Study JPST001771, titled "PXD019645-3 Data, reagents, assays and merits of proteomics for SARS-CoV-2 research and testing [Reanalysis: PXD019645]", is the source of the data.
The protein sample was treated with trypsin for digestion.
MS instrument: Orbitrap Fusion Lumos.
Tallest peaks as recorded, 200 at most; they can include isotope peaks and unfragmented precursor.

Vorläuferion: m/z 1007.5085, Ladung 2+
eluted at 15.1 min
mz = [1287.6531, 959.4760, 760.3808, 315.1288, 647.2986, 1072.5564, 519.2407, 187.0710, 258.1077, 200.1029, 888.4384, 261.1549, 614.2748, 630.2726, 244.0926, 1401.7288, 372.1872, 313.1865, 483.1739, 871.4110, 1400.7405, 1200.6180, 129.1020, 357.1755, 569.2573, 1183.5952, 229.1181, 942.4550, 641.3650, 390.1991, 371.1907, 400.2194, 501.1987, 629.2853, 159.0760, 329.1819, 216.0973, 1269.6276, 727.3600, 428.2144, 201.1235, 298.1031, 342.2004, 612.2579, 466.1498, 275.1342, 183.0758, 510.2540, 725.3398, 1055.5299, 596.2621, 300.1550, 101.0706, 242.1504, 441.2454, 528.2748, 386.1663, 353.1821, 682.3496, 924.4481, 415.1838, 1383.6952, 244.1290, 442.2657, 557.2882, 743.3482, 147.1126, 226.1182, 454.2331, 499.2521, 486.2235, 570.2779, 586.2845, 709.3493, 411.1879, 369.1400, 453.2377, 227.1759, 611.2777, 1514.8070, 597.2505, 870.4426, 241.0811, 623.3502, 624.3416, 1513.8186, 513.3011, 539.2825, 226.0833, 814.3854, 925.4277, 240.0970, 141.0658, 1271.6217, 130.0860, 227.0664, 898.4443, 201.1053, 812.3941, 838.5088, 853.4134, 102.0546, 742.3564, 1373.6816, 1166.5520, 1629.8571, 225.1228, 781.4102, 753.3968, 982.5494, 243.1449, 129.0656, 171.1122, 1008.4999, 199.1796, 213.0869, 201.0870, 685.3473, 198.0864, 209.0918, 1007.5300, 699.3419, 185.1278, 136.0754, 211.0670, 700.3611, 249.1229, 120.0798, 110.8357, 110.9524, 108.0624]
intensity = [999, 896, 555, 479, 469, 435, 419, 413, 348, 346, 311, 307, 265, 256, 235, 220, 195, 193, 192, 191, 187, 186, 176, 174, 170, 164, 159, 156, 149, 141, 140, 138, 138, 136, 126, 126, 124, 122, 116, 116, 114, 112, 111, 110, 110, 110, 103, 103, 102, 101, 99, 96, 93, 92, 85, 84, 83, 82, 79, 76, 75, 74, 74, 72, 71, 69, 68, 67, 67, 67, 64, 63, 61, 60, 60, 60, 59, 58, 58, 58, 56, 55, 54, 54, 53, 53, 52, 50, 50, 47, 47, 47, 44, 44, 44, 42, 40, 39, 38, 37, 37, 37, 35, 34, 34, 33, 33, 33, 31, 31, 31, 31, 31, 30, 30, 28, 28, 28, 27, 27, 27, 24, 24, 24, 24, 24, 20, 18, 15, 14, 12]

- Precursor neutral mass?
  Applying (m/z − 1.00728) × 2 yields 2013.002 Da.

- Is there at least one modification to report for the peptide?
  No reportable modification.

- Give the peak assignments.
  147.11  y1+
261.15  y2+
390.20  y3+
519.24  y4+
647.30  y5+
760.38  y6+
888.44  y7+
959.48  y8+
1072.56  y9+
1200.62  y10+
1287.65  y11+
1400.74  y12+
1513.82  y13+
187.07  b2+
258.11  b3+
386.17  b4+
614.27  b6+
727.36  b7+
814.39  b8+
942.46  b9+
1055.53  b10+
129.10  y1-H2O+
130.09  y1-NH3+
243.14  y2-H2O+
244.13  y2-NH3+
372.19  y3-H2O+
629.29  y5-H2O+
630.27  y5-NH3+
743.35  y6-NH3+
871.41  y7-NH3+
528.27  y9-NH3++
1183.60  y10-NH3+
1383.70  y12-NH3+
240.10  b3-H2O+
369.14  b4-NH3+
596.26  b6-H2O+
597.25  b6-NH3+
709.35  b7-H2O+
924.45  b9-H2O+
925.43  b9-NH3+
159.08  a2+
586.28  a6+
183.08  internal-EA-H2O
185.13  internal-IA
198.09  internal-SQ-H2O
199.18  internal-LL-CO
200.10  internal-AQ
201.09  internal-EA
201.12  internal-LS
216.10  internal-SQ
227.18  internal-LL
229.12  internal-DL
242.15  internal-QI
244.09  internal-QD
313.19  internal-QIA
315.13  internal-AQD
329.18  internal-LSQ
342.20  internal-DLL
353.18  internal-LQE-H2O
357.18  internal-QDL
371.19  internal-LQE
400.22  internal-SQIA
428.21  internal-AQDL
441.25  internal-QIAQ
442.27  internal-LLSQ
499.25  internal-QLQE
101.07  Q immonium
102.05  E immonium
201.11  internal-AQ M+1

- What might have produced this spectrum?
  1. GEAQDLLSQIAQLQEENK	99%

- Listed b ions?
  b2, b3, b4, b6, b7, b8, b9 and b10.

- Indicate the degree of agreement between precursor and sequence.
  The theoretical m/z is 1007.5080, which gives an error of +0.5 ppm.